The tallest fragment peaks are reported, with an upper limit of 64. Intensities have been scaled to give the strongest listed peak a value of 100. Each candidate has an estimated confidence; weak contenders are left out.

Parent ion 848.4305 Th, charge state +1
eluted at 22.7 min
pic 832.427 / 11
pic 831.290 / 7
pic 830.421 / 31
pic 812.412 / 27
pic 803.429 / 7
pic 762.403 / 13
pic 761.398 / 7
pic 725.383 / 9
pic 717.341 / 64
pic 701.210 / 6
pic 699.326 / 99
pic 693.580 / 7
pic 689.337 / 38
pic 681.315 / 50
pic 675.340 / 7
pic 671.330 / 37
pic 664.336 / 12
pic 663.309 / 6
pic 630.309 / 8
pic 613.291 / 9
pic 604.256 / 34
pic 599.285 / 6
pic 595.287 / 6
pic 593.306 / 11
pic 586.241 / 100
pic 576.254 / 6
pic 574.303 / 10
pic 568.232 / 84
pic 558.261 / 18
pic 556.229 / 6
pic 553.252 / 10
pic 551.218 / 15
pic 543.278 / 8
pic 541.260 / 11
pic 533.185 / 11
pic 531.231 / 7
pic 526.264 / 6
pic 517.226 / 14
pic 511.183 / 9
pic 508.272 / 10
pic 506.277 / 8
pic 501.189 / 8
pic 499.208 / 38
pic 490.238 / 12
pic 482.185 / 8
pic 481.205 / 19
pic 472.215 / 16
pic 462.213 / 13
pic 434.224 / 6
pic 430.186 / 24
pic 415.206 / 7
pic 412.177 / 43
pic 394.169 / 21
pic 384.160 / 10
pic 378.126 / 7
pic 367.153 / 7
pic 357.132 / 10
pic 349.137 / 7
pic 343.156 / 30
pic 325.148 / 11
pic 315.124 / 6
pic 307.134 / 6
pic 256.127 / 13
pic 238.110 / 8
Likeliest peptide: SPASSSSLL
Confidence: very strong, 99%
PTMs: none
Formula: C35H61N9O15
Monoisotopic mass: 847.4287 Da
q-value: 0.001
Neutral mass: 847.423 Da
Order not shown by the fragments: none
Fragment matches:
m/z 586.241: b7-H2O
m/z 699.326: b8-H2O
m/z 717.341: b8
m/z 412.177: b5-H2O
m/z 499.208: b6-H2O
m/z 689.337: a8
m/z 604.256: b7
m/z 830.421: p-H2O
m/z 343.156: b4
m/z 430.186: b5
m/z 517.226: b6
m/z 256.127: b3
m/z 664.336: y7
m/z 593.306: y6
m/z 325.148: b4-H2O
m/z 506.277: y5
m/z 349.137: internal-SSSS
m/z 761.398: y8
m/z 576.254: a7

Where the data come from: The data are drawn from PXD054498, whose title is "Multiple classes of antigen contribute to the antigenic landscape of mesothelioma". Sampled organism(s): Homo sapiens. Conditions of this sample: material: pleural effusion cells; clinical group: epithelioid malignant pleural mesothelioma; extract: HLA class I peptides (W6/32 immunoprecipitation). Undigested sample; no protease applied. Note that the instrument was Bruker Daltonics timsTOF series.